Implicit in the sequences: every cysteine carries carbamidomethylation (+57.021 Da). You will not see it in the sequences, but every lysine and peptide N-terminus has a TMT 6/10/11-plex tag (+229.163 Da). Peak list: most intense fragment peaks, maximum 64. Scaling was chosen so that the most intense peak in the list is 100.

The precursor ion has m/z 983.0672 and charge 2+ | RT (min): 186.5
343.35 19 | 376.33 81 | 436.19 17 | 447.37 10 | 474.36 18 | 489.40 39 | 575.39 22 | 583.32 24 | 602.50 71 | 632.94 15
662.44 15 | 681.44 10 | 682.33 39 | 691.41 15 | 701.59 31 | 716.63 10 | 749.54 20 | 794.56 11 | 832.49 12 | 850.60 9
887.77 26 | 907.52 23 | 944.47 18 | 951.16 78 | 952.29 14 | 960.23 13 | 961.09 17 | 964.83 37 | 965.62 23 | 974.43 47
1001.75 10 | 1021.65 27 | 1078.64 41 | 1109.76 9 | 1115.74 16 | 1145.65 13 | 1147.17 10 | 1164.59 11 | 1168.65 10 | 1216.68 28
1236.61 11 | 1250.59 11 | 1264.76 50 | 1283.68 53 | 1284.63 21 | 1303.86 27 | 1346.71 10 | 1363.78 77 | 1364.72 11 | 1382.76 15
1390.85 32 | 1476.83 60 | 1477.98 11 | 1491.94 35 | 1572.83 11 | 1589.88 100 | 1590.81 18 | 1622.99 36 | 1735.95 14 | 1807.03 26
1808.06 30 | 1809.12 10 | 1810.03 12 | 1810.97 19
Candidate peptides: {"LMTSSTNNWVLIK": "99%"}
PTMs: only the fixed ones
Error: +1.4 ppm
Explained intensity: 59%
Backbone bonds with an ion: 12 of 12
Measured neutral mass: 1964.120 Da
Order not shown by the fragments: none
Fragment matches: 343.35: b1, 376.33: y1, 474.36: b2, 489.40: y2, 575.39: b3, 602.50: y3, 662.44: b4, 701.59: y4, 749.54: b5, 832.49: b6-H2O, 850.60: b6, 887.77: y5, 974.43: precursor-H2O^2, 1001.75: y6, 1078.64: b8, 1115.74: y7, 1216.68: y8, 1264.76: b9, 1303.86: y9, 1346.71: b10-NH3, 1363.78: b10, 1364.72: b10 13C, 1390.85: y10, 1476.83: b11, 1477.98: b11 13C, 1491.94: y11, 1572.83: b12-NH3, 1589.88: b12, 1590.81: b12 13C, 1622.99: y12

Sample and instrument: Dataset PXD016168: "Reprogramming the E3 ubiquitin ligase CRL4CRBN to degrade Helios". The biological material was derived from Homo sapiens. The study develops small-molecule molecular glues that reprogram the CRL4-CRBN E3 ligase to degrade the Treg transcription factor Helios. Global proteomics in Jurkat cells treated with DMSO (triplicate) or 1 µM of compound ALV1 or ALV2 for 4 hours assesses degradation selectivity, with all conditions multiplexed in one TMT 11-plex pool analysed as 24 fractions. Sample conditions: run type: fraction series; strain: Jurkat; material: cells; health: T-cell acute lymphoblastic leukemia cell line; time: 4 hours; tmt channels: vehicle (DMSO) x3, ALV1 1 µM, ALV2 1 µM; fraction: 16. Enzyme: trypsin. Which instrument and fragmentation? Orbitrap Fusion Lumos and CID. Fragments were measured at unit resolution, so match them within 0.5 m/z.